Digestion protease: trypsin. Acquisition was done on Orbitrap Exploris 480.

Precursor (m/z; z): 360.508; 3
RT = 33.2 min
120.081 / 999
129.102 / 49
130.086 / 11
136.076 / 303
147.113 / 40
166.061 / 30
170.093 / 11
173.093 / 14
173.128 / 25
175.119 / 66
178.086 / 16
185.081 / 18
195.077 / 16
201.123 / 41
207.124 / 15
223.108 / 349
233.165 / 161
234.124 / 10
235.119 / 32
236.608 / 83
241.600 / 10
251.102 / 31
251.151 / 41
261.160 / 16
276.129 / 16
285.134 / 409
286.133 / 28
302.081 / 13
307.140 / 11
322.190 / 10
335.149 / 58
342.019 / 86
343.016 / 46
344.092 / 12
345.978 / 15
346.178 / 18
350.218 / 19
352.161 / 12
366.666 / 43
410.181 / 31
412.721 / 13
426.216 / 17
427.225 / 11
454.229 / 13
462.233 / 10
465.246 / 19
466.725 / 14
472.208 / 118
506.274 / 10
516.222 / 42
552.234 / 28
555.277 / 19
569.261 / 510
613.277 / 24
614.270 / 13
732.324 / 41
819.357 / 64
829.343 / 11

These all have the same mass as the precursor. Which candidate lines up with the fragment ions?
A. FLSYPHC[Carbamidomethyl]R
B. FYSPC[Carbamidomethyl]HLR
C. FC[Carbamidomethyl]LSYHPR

It is A, FLSYPHC[Carbamidomethyl]R.

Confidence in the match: 0.99
Labelled peaks:
120.081	immonium F
569.261	y4
285.134	y4^2+
223.108	int. SY-CO
136.076	immonium Y
233.165	a2
472.208	y3
236.608	y3^2+
175.119	y1
819.357	y6
335.149	y2
366.666	y5^2+
732.324	y5
201.123	int. LS
235.119	int. PH
251.102	int. SY
410.181	y6^2+
552.234	y4-NH3
173.128	int. LS-CO
261.160	b2
207.124	int. PH-CO
466.725	y7^2+